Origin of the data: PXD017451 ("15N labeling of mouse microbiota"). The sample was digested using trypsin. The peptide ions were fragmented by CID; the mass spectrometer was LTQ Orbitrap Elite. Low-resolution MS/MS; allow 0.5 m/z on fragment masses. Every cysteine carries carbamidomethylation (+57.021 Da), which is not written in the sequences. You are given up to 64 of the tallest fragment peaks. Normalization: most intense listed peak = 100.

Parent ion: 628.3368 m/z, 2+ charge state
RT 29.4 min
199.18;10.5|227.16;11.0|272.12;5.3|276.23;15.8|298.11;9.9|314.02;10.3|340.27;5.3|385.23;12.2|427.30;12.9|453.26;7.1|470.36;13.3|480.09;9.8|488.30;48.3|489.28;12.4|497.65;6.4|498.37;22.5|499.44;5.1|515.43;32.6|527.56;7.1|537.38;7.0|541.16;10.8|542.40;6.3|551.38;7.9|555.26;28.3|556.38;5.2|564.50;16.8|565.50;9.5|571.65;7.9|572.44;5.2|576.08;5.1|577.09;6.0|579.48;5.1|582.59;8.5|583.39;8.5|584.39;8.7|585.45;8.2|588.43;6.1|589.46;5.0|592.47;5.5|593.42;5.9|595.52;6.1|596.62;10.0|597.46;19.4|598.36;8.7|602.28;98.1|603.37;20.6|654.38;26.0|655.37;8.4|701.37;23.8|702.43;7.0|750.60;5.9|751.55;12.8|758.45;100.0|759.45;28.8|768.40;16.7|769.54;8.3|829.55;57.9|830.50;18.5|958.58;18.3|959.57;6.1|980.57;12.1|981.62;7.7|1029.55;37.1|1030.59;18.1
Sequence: LLAEAGVNPDTR (prob. 99%)
Bonds covered: 8 of 11
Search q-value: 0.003
Fragment ions: 199.18 [a2] | 227.16 [b2] | 276.23 [y2] | 427.30 [b4] | 470.36 [a5] | 488.30 [y4] | 489.28 [y4 isotope] | 498.37 [b5] | 499.44 [b5 isotope] | 515.43 [y10^2] | 537.38 [b6-18] | 555.26 [b6] | 556.38 [b6 isotope] | 584.39 [y5-18] | 602.28 [y5] | 603.37 [y5 isotope] | 654.38 [b7] | 655.37 [b7 isotope] | 701.37 [y6] | 702.43 [y6 isotope] | 750.60 [b8-18] | 751.55 [b8-17] | 758.45 [y7] | 759.45 [y7 isotope] | 768.40 [b8] | 769.54 [b8 isotope] | 829.55 [y8] | 830.50 [y8 isotope] | 958.58 [y9] | 959.57 [y9 isotope] | 980.57 [b10] | 981.62 [b10 isotope] | 1029.55 [y10] | 1030.59 [y10 isotope]